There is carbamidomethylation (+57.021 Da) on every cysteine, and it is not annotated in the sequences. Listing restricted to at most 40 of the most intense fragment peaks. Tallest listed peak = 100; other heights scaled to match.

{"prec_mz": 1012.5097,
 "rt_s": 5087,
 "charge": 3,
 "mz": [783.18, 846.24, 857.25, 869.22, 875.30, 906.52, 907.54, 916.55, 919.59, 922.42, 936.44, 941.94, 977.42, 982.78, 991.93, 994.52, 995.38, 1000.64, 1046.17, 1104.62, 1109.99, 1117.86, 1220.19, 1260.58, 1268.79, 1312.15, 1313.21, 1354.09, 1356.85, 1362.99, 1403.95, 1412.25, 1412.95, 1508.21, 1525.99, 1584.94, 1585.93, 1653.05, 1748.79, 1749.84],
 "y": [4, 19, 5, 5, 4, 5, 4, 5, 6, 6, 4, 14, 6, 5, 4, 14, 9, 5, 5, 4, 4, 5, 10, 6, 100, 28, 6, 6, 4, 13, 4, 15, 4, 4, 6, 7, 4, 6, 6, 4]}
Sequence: LVVTSPGYQSFNTPHQVLYTGNSGTTTR(+10), 90%
Formula: C127[13C]6H205N33[15N]4O44 | Theoretical neutral mass: 3034.5024 Da | Share of listed intensity explained: 56% | Bond coverage: 7 of 27 | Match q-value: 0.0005 | Taxon: Staphylococcus aureus | Neutral mass: 3034.507 Da
Peak annotations: 846.24: y23^3, 941.94: y26^3, 1046.17: y19^2, 1109.99: y20^2, 1220.19: y22^2, 1268.79: y23^2, 1312.15: y24^2, 1362.99: y25^2, 1412.25: y26^2

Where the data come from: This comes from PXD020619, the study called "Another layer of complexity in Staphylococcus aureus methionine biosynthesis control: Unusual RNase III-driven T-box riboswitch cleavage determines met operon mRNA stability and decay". Origin (species): Staphylococcus aureus subsp. aureus str. Newman. The peptides result from digestion with trypsin. Acquired with CID fragmentation. Fragment masses are of low resolution, good to about 0.5 m/z.